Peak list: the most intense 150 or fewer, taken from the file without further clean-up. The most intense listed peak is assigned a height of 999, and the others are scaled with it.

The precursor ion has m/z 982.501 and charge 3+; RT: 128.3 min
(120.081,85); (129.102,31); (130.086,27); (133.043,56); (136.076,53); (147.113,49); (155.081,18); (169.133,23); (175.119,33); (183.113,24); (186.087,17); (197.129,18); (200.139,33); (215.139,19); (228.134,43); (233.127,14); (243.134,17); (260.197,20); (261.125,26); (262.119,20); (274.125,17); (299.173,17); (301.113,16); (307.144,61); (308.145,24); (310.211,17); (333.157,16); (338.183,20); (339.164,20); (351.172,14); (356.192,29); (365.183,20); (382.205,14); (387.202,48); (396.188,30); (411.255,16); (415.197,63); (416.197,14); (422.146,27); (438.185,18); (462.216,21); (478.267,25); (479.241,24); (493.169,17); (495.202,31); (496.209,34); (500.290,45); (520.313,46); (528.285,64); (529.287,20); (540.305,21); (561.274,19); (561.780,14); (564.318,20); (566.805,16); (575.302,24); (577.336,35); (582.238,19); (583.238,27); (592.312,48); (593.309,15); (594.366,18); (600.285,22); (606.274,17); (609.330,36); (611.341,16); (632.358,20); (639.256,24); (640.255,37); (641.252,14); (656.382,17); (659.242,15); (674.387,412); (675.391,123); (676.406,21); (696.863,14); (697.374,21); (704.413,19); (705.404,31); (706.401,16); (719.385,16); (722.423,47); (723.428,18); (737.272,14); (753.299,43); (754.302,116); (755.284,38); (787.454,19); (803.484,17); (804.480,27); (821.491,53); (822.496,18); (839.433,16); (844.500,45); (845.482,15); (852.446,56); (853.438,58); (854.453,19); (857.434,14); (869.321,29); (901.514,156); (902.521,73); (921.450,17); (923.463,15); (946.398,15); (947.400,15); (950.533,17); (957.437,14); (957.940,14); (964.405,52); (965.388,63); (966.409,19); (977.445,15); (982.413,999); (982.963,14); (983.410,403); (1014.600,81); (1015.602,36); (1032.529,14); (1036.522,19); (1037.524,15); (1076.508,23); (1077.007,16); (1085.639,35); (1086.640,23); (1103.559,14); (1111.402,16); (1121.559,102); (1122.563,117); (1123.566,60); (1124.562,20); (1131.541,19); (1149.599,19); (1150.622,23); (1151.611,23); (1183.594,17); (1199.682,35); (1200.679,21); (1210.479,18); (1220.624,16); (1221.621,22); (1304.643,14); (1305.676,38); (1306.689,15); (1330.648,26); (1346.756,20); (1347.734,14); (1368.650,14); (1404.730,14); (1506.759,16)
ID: QVQGPVLVEDTC[+57.0215]LC[+57.0215]FNALGGLPGPYIK
Reliability: confident, 99%
Alternative assignments: none found
PTMs: carbamidomethylation on C12 and carbamidomethylation on C14; Elemental formula: C132H209N33O39S2; Matched intensity: 37%; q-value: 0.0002; From protein: Inosine triphosphate pyrophosphatase (Itpa, Q9D892); Position in protein: 63-89; Precursor neutral mass: 2944.481 Da
Peaks accounted for: 120.081 = immonium F, 129.102 = y1-18, 130.086 = y1-17, 133.043 = immonium C(cam), 136.076 = immonium Y, 147.113 = y1, 155.081 = internal GP, 169.133 = internal PV-28, 186.087 = internal QG, 197.129 = internal PV, 200.139 = a2, 228.134 = b2, 233.127 = internal PY-28, 260.197 = y2, 261.125 = internal PY, 262.119 = internal FN, 274.125 = internal C[+57.0215]L, 299.173 = internal NAL, 310.211 = internal PVL, 333.157 = internal FNA, 338.183 = b3-18, 339.164 = b3-17, 356.192 = b3, 396.188 = b4-17, 415.197 = internal PGPY, 416.197 = internal PGPY 13C, 520.313 = y4, 528.285 = internal PGPYI, 529.287 = internal PGPYI 13C, 577.336 = y5, 592.312 = b6-17, 609.330 = b6, 674.387 = y6, 675.391 = y6 13C, 704.413 = b7-18, 722.423 = b7, 723.428 = b7 13C, 803.484 = b8-18, 821.491 = b8, 822.496 = b8 13C, 844.500 = y8, 901.514 = y9, 902.521 = y9 13C, 950.533 = b9, 1014.600 = y10, 1015.602 = y10 13C, 1085.639 = y11, 1086.640 = y11 13C, 1199.682 = y12, 1200.679 = y12 13C, 1346.756 = y13

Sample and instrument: The material is from Mus musculus. Protein digestion was performed with trypsin. Fragment spectra were generated by HCD and measured on Orbitrap Exploris 480.